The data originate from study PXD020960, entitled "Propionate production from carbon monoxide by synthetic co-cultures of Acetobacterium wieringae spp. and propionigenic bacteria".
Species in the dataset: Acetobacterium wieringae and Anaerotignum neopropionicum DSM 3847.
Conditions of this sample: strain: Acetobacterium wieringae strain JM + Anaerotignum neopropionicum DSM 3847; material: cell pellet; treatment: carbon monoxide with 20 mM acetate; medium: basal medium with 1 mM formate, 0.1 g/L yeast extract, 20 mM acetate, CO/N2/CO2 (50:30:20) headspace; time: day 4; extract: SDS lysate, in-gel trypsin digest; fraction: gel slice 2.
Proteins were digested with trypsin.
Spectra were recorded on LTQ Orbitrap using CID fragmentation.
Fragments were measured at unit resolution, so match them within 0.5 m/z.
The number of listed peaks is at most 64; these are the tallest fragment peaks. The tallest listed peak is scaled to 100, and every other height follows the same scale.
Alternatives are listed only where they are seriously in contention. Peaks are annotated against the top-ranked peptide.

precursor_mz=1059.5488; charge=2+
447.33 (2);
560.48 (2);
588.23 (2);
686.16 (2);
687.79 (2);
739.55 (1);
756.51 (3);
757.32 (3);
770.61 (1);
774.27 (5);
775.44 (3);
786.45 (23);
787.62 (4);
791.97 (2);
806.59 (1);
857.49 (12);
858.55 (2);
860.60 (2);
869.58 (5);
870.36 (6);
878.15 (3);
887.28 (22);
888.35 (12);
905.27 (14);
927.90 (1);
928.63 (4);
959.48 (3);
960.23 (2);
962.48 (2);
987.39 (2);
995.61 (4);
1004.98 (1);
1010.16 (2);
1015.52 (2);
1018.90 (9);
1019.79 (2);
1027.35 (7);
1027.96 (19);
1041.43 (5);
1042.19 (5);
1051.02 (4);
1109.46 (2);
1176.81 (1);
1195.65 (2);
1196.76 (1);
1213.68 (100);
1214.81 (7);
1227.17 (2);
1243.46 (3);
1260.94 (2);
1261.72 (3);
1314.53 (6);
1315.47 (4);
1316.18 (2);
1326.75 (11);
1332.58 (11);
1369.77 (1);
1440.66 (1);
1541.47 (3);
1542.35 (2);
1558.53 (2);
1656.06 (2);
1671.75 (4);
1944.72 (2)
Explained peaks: {"447.33": "y4", "786.45": "y7 +PEI", "857.49": "y8 +A", "928.63": "y9 +A", "1015.52": "y10 +S", "1213.68": "y12 +PT", "1326.75": "y13 +I", "878.15": "y18++", "959.48": "y19++ +Y", "905.27": "b9", "1261.72": "b13", "1332.58": "b14 +A", "1671.75": "b17 +PEI", "774.27": "b8-H2O", "887.28": "b9-H2O", "1314.53": "b14-H2O", "787.62": "y7 isotope", "858.55": "y8 isotope", "1214.81": "y12 isotope", "1315.47": "b14-H2O isotope"}
First choice: TVYVNGSAIPTSAAPEITNGR
Confidence: 0.99
Elemental formula: C91H148N26O32
Organism: Anaerotignum neopropionicum
Order not fixed by the main ion series: T1-V2, V4-A8, P10-T11, P15-I17, T18-R21